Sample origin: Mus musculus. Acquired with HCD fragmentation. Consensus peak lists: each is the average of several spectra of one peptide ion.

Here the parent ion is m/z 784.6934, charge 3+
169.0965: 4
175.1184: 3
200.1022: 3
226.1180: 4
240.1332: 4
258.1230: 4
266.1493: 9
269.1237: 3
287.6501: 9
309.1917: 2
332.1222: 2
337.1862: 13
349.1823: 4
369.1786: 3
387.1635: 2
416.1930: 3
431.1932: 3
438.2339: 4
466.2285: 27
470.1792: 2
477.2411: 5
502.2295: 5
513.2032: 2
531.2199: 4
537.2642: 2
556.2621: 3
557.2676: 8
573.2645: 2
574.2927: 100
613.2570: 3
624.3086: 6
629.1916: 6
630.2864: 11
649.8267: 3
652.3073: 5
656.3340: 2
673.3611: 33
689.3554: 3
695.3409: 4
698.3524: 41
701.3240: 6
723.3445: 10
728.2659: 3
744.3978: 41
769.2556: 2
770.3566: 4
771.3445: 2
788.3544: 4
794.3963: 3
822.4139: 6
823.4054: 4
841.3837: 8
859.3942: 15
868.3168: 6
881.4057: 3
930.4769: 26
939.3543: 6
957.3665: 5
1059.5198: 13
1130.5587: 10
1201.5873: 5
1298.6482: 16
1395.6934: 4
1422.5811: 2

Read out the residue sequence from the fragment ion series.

Precursor record: m/z 784.6934 | charge 3+ | neutral mass 2351.058 Da.

y ladder (C-terminus first), start = water + proton (19.018):
y1 175.1184: +156.1006 = R
y3 349.1823: +174.0639 = a gap that could be A + C, or S + S
y4 477.2411: +128.0588 = Q
y5 574.2927: +97.0516 = P
y6 673.3611: +99.0684 = V
y7 744.3978: +71.0367 = A
y8 930.4769: +186.0791 = W
y9 1059.5198: +129.0429 = E
y10 1130.5587: +71.0389 = A
y11 1201.5873: +71.0286 = A
y12 1298.6482: +97.0609 = P
y13 1395.6934: +97.0452 = P
MH+ - last y ion: 956.37 = residues not identified by this step

b ions: N-terminus first, starting mass one proton (1.007):
b2 200.1022: +199.0949 = a gap that could be A + Q
b ion 629.1916: +429.0894 = residues not identified by this step
b ion 728.2659: +99.0743 = V
b ion 957.3665: +229.1006 = a gap that could be Q + T
b ion 1422.5811: +465.2146 = residues not identified by this step

That gives [199.0949 Da][429.0894 Da]V[229.1006 Da]PPAAEWAVPQ[174.0639 Da]R; these steps do not settle the rest.

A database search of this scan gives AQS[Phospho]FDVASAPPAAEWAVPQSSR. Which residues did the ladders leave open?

199.0949: AQ, 199.096 by calculation
429.0894: S[Phospho]FD, 429.094 by calculation
229.1006: ASA, 229.106 by calculation
174.0639: SS, 174.064 by calculation
Total: 2351.058 Da calculated, 2351.058 Da from the precursor.

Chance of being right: 99%
Annotation: 169.0965: int(AP); 175.1184: y1; 200.1022: b2; 226.1180: int(PQ); 240.1332: int(PAA); 258.1230: int(WA); 266.1493: int(APP); 269.1237: b3-H3PO4; 287.6501: y5++; 337.1862: y6++; 349.1823: y3; 369.1786: int(PAAE); 387.1635: int(AEW); 416.1930: b4-H3PO4; 466.2285: int(PPAAE); 477.2411: y4; 531.2199: b5-H3PO4; 557.2676: y5-NH3; 574.2927: y5; 629.1916: b5; 630.2864: b6-H3PO4; 649.8267: y12++; 652.3073: int(PPAAEW); 656.3340: y6-NH3; 673.3611: y6; 698.3524: y13++; 701.3240: b7-H3PO4; 728.2659: b6; 744.3978: y7; 788.3544: b8-H3PO4; 859.3942: b9-H3PO4; 868.3168: b8-H2O; 930.4769: y8; 939.3543: b9-H2O; 957.3665: b9; 1059.5198: y9; 1130.5587: y10; 1201.5873: y11; 1298.6482: y12; 1395.6934: y13; 1422.5811: b14